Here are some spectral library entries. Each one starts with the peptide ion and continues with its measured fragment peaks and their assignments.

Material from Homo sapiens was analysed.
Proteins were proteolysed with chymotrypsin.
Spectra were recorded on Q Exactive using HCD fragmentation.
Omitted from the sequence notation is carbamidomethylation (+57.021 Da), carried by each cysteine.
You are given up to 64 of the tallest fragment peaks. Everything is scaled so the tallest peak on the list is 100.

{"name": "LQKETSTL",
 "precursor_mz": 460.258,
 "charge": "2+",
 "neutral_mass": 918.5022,
 "productMz": [120.081, 129.102, 130.050, 131.082, 131.118, 132.102, 136.076, 141.066, 155.082, 159.077, 159.113, 165.055, 166.061, 172.108, 173.128, 182.080, 182.093, 183.076, 186.124, 187.108, 187.144, 189.087, 197.128, 200.103, 201.123, 212.103, 215.139, 219.134, 223.155, 225.123, 233.149, 240.134, 242.150, 243.133, 247.111, 251.150, 254.161, 267.107, 276.101, 311.135, 312.119, 329.146, 346.151, 359.194, 377.195, 380.194, 420.263, 442.230, 529.259, 530.262, 547.271, 580.252, 592.368, 642.340, 669.356, 673.414, 678.367, 687.364, 690.289, 753.381, 770.399, 788.410, 789.401, 806.424],
 "height": [14, 100, 9, 14, 23, 61, 44, 11, 8, 13, 98, 16, 9, 9, 17, 26, 9, 14, 14, 18, 21, 8, 9, 15, 9, 9, 11, 14, 8, 15, 22, 16, 23, 26, 51, 26, 15, 8, 10, 12, 11, 16, 8, 8, 8, 8, 8, 49, 11, 13, 12, 8, 11, 9, 8, 35, 49, 12, 8, 9, 9, 13, 19, 17],
 "ion": ["", "", "", "", "", "y1", "", "", "", "", "", "", "", "", "", "", "", "", "", "", "", "", "", "", "", "", "y2-H2O", "", "", "b2-NH3", "y2", "", "b2", "", "", "", "", "", "", "", "", "", "", "int KET", "", "", "", "", "", "", "", "", "", "", "b6-H2O", "", "y6", "b6", "", "", "b7-H2O", "b7", "y7-NH3", "y7"]}
Confidence: confident

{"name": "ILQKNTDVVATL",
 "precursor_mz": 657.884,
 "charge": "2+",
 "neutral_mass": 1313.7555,
 "productMz": [120.081, 127.087, 129.102, 132.102, 136.075, 145.097, 159.091, 166.086, 171.113, 173.092, 173.128, 182.081, 187.144, 188.071, 199.180, 201.124, 205.097, 215.139, 227.175, 229.155, 233.149, 240.134, 242.150, 243.133, 254.149, 272.160, 286.176, 304.186, 355.234, 385.247, 407.229, 430.193, 442.760, 448.250, 456.760, 492.286, 501.744, 506.297, 527.285, 550.269, 558.288, 592.344, 597.371, 630.400, 640.341, 648.887, 669.321, 686.344, 728.392, 767.396, 785.415, 813.446, 856.449, 884.500, 894.507, 895.494, 898.488, 912.514, 983.561, 994.564, 1011.593, 1065.606, 1070.585, 1082.622],
 "height": [14, 6, 30, 20, 11, 18, 6, 6, 7, 44, 9, 10, 12, 30, 32, 7, 15, 24, 20, 9, 100, 6, 8, 11, 6, 7, 32, 11, 12, 9, 15, 9, 7, 6, 23, 8, 10, 10, 8, 13, 13, 6, 6, 8, 8, 6, 8, 10, 12, 7, 11, 34, 8, 8, 8, 10, 6, 97, 13, 6, 26, 6, 6, 17],
 "ion": ["", "", "", "y1", "", "int AT-CO", "", "", "int VA", "int AT", "", "", "", "", "a2", "", "", "y2-H2O", "b2", "", "y2", "", "int LQ", "", "int VAT-H2O", "int VAT", "y3-H2O", "y3", "b3", "y4-H2O", "b7++", "int NTDV", "", "b8-NH3++", "b8++", "", "", "b9++", "", "", "", "", "b5", "", "", "", "", "", "", "", "", "b7", "", "", "b8-H2O", "b8-NH3", "", "b8", "", "b9-NH3", "", "", "y10-H2O", "b10"]}
Confidence: confident